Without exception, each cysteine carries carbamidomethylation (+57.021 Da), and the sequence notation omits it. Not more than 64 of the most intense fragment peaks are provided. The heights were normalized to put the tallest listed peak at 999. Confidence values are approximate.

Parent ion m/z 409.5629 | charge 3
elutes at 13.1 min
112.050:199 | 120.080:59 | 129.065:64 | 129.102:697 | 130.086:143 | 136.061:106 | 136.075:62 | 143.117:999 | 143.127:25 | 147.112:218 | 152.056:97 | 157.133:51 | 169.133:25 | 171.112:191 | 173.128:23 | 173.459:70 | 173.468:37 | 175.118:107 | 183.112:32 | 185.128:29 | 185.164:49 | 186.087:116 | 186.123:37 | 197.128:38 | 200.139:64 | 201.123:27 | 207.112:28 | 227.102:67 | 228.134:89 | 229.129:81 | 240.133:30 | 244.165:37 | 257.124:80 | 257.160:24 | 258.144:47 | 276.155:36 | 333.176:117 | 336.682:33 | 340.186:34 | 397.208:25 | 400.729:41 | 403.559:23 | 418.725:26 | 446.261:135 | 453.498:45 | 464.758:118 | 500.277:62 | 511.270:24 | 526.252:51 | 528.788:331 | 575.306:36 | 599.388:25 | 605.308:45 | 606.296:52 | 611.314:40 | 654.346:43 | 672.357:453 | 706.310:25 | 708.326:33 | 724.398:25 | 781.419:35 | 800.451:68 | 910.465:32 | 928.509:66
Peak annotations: y1 +K 147.112, y2 +E 276.155, y3 +G 333.176, y4 +I 446.261, y5 +E 575.306, y6 +P 672.357, y6^2 336.682, y7 +K 800.451, y7^2 400.729, y9 +GA 928.509, y9^2 464.758, y10^2 +A 500.277, y11^2 +G 528.788, b2 +GL 171.112, b3 +G 228.134, b9 781.419, y1-H2O 129.102, y1-NH3 130.086, y2-H2O 258.144, y6-H2O 654.346, a2 143.117, a3 200.139, p-H2O^3 403.559, int GA 129.065, int GAG 186.087, int PE 227.102, int GAGA 257.124, int GAK 257.160, int PEI 340.186, int PEIG 397.208, int PEIGE 526.252
Possible sequences:
#1 GLGAGAKPEIGEK | 99%
Formula: C53H91N15O18; Precursor error: +0.2 ppm; Share of listed intensity explained: 74%; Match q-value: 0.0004; Precursor neutral mass: 1225.667 Da; Order not shown by the fragments: G1-L2, G5-A6

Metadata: Protein digestion was performed with trypsin. Mass spectrometer Orbitrap Fusion, fragmentation HCD.